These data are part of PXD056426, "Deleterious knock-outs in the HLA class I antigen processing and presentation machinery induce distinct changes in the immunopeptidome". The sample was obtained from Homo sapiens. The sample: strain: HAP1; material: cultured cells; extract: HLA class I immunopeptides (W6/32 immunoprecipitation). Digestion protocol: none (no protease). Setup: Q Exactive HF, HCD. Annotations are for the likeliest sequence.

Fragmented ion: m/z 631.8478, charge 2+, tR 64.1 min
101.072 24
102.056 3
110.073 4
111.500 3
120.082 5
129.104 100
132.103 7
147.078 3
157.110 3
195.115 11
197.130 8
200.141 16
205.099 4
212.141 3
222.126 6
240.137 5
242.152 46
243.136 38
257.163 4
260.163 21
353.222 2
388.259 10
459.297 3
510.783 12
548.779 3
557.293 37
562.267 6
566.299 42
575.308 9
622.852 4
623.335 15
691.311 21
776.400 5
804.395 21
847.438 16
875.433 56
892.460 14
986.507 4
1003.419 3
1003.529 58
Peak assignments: imm Q (101.07); imm E (102.06); imm F (120.08); y1 (132.10); internal AK (200.14); y2-H2O (242.15); y2-NH3 (243.14); internal KQ (257.16); y2 (260.16); y3 (388.26); y4 (459.30); b9-H2O²⁺ (557.29); b4 (562.27); b9²⁺ (566.30); p-NH3²⁺ (623.34); b5 (691.31); a6 (776.40); b6 (804.40); a7 (847.44); b7 (875.43); b8-NH3 (986.51); b8 (1003.53)
Top hit: REFEELAKQL [very strong]
PTMs: none | Chemical formula: C56H91N15O18 | Error: +11.4 ppm | Explained intensity: 70% | Protein: G-protein coupled receptor-associated sorting protein 2 (GPRASP2, Q96D09) | Organism: Homo sapiens